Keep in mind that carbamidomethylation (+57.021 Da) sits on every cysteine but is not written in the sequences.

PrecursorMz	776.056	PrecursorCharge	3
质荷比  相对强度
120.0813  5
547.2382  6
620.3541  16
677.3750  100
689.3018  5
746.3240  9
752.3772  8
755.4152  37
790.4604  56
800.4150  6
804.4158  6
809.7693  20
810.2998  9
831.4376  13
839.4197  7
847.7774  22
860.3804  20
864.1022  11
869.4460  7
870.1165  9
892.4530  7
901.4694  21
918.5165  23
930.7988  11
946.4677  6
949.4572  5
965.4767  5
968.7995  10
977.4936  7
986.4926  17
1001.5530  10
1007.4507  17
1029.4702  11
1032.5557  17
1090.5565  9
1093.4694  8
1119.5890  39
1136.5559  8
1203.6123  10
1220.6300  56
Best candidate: LEGECTVAFVTSNQLGGFLQR [0.90]
PTMs: only the fixed ones
Chemical formula: C101H160N28O33S
Calculated monoisotopic mass: 2325.1423 Da
Explained intensity: 54%
Cleavages seen: 9 of 20
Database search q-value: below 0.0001
Protein match: Elongation factor 1-gamma, putative (BN1205_007630, B9Q2T3)
Position in protein: 288-308
Species: Toxoplasma gondii
Neutral mass: 2325.146 Da
Order not fixed by the main ion series: L1-A8, G17-R21
Assigned peaks: [(120.0813, "imm F"), (620.3541, "y5"), (677.3750, "y6"), (790.4604, "y7"), (860.3804, "b8"), (918.5165, "y8"), (1007.4507, "b9"), (1032.5557, "y9"), (1119.5890, "y10"), (1203.6123, "y11-NH3"), (1220.6300, "y11")]

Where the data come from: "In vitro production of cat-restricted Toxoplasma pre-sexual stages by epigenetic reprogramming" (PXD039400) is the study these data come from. Organisms in this study: Homo sapiens and Toxoplasma gondii RH. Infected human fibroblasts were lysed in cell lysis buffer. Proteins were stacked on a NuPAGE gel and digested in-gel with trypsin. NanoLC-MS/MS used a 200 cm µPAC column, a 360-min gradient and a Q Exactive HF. The protein sample was treated with trypsin for digestion. Instrument = Q Exactive HF.